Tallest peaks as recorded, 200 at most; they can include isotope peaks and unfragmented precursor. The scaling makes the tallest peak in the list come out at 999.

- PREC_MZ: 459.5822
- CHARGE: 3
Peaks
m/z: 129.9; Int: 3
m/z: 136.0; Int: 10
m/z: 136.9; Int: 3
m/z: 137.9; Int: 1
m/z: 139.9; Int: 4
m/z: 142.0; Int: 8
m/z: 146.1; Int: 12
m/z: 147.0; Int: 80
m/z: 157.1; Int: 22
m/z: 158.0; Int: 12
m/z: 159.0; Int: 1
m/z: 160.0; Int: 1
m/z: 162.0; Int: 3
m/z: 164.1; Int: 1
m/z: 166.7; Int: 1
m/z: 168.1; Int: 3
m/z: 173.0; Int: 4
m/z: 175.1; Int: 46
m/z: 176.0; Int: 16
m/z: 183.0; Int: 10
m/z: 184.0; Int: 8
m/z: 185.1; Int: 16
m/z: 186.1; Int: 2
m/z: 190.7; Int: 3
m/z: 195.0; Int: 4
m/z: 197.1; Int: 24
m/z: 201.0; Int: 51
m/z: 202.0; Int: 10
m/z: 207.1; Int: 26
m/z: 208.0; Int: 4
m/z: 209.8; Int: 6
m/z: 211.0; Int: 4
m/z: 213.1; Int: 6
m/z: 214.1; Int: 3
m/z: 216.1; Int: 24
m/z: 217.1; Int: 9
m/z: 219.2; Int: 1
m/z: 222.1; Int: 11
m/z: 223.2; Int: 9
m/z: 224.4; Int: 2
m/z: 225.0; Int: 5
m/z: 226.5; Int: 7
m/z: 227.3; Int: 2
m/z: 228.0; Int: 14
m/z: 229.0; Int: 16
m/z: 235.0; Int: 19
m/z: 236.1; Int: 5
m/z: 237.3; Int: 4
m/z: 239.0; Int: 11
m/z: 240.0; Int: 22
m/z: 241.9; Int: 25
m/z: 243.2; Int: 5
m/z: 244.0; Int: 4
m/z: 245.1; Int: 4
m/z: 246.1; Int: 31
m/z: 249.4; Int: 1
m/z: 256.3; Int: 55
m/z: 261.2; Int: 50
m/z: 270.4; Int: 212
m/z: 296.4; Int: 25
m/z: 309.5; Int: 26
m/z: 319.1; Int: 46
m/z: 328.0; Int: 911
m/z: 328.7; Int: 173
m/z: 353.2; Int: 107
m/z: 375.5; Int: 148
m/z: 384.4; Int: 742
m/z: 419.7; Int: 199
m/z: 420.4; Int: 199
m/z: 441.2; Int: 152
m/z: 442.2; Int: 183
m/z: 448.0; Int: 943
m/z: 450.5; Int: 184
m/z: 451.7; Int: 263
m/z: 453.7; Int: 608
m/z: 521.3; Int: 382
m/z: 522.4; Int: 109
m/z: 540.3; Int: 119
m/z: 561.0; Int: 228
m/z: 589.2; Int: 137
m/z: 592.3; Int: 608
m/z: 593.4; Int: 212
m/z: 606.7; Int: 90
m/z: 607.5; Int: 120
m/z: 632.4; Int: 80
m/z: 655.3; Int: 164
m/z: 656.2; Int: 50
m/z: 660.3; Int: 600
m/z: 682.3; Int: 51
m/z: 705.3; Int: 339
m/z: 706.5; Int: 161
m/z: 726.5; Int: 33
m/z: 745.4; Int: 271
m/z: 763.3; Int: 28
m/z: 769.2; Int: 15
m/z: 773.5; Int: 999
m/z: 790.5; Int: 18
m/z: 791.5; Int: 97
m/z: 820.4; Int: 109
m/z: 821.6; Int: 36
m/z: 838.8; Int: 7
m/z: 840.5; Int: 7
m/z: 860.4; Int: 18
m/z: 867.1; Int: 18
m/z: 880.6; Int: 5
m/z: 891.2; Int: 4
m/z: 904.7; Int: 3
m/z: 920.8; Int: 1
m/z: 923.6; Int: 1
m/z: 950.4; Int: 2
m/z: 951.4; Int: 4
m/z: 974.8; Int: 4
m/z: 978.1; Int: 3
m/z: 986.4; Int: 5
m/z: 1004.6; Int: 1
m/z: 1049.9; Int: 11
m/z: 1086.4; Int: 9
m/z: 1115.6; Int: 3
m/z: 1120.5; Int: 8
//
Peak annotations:
y1	147.0
y2	246.1
y4	521.3
y4++	261.2
y5	592.3
y6	705.3
y6++	353.2
y7	820.4
y9++	561.0
b2-NH3	240.0
b4-NH3	540.3
b5-NH3	655.3
b6-H2O++	384.4
b7-H2O++	419.7
b10-H2O++	606.7
b3 or b7-NH3++	420.4
parent-H2O+++	453.7
y4 iso1	522.4
y5 iso1	593.4
b5-NH3 iso1	656.2
y6 iso1	706.5
Sequence: QKYHDLAFQVK - very high, 99%
Mods: none; Chemical formula: C64H97N17O17; Calculated mass: 1375.7248 Da; Precursor mass error: -0.0 ppm; Bond coverage: 7 of 10; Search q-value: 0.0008; Species: Homo sapiens; Neutral mass: 1375.725 Da; Order not fixed by the main ion series: Q1-K2, Y3-H4, F8-Q9

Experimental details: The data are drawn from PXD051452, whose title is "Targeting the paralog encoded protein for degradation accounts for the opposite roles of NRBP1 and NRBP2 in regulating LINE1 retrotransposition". The material is from Homo sapiens. Sample details: strain: MCF-7; material: cells; extract: immunoprecipitate, in-gel trypsin digest. Enzyme used for proteolysis: trypsin. MS2 resolution: low (0.5 m/z tolerance).